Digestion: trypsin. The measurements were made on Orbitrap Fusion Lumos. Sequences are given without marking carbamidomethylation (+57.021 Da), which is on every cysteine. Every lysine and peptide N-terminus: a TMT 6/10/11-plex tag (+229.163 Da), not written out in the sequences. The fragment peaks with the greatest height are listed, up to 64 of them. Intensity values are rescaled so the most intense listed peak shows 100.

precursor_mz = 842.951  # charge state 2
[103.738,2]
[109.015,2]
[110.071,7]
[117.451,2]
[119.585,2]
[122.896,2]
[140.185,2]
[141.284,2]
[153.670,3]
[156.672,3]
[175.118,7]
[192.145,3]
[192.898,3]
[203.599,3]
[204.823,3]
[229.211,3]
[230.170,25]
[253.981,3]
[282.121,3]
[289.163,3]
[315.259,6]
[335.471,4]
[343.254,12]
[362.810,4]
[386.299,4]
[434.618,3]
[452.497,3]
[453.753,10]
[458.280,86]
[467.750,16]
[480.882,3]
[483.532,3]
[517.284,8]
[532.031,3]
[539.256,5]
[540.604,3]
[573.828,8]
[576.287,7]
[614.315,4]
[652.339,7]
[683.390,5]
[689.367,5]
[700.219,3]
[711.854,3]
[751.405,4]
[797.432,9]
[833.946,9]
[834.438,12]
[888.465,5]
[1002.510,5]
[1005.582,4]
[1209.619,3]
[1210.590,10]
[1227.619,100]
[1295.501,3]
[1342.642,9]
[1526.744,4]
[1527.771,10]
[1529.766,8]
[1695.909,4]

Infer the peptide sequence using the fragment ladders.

The neutral mass calculated from the precursor m/z 842.951 and charge 2+ is 1683.887 Da.

y ladder, read from the C-terminal end, beginning with water plus a proton (19.018):
y1 175.118: +156.100 = R
y2 289.163: +114.045 = N
y4 539.256: +250.093 = a gap that could be S + Y
y5 652.339: +113.083 = L/I
y6 751.405: +99.066 = V
y7 888.465: +137.060 = H
y8 1002.510: +114.045 = N
y10 1227.619: +225.109 = a gap that could be P + Q
y11 1342.642: +115.023 = D
Last y ion to MH+: 342.25 = L/I with the terminal +229.16

b series from the N-terminal end, starting value H+ (1.007):
b1 343.254: +342.247 = L/I with the terminal +229.16
b2 458.280: +115.026 = D
b4 683.390: +225.110 = a gap that could be P + Q
b5 797.432: +114.042 = N

Result: LD(225.110 Da)NHVL(250.093 Da)NR, incomplete where a mass is shown. L = Leu or Ile.

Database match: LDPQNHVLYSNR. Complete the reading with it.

Gap 225.110 -> PQ (225.111)
Gap 250.093 -> YS (250.095)
Total: 1683.890 Da calculated, 1683.887 Da from the precursor.

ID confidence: very high
What each peak is:
- 175.118: y_1
- 289.163: y_2
- 539.256: y_4
- 652.339: y_5
- 751.405: y_6
- 888.465: y_7
- 1002.510: y_8
- 1227.619: y_10
- 614.315: y_10++
- 1342.642: y_11
- 343.254: b_1
- 458.280: b_2
- 683.390: b_4
- 797.432: b_5
- 467.750: b_6++
- 517.284: b_7++
- 573.828: b_8++
- 1209.619: y_10-H2O
- 1210.590: y_10-NH3
- 315.259: a_1
- 833.946: parent-H2O++
- 834.438: parent-NH3++
- 576.287: internal PQNHV
- 689.367: internal PQNHVL
- 110.071: immonium H
- 230.170: whole tag